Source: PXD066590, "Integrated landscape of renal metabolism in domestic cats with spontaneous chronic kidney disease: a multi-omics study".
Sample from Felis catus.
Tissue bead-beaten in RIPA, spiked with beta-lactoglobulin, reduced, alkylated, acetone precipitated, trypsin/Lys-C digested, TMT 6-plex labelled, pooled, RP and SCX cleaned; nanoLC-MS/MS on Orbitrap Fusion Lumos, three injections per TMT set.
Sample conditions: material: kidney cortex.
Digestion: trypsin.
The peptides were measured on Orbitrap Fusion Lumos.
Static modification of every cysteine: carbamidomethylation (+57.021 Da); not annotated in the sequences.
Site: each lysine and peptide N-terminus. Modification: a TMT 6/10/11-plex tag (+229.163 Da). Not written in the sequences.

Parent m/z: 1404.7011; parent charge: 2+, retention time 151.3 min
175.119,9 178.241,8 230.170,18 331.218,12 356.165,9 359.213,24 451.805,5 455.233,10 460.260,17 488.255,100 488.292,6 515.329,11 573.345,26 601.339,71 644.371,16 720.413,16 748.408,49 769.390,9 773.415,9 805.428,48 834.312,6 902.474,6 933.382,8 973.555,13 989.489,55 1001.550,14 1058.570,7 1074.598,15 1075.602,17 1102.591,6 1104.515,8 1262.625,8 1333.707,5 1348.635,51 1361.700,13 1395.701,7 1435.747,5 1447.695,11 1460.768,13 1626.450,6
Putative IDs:
1. EEIFGPVTCVVPFDSEEEVIQR (99%)
Error: -0.5 ppm
Backbone bonds with an ion: 17 of 21
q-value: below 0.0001
Protein: Aldehyde dehydrogenase domain-containing protein (ALDH8A1, A0ABI7X8L8)
Protein positions: 421-442
Measured neutral mass: 2807.388 Da
Assigned peaks:
175.119  y1
230.170  intact tag
331.218  a1
359.213  b1
460.260  a2
488.255  b2
515.329  y4
573.345  a3
601.339  b3
644.371  y5
720.413  a4
748.408  b4
773.415  y6
805.428  b5
902.474  b6
973.555  a7
989.489  y8
1001.550  b7
1074.598  a8
1075.602  a8 iso1
1102.591  b8
1104.515  y9
1262.625  b9
1333.707  a10
1348.635  y11
1361.700  b10
1395.701  p-H2O++
1447.695  y12
1460.768  b11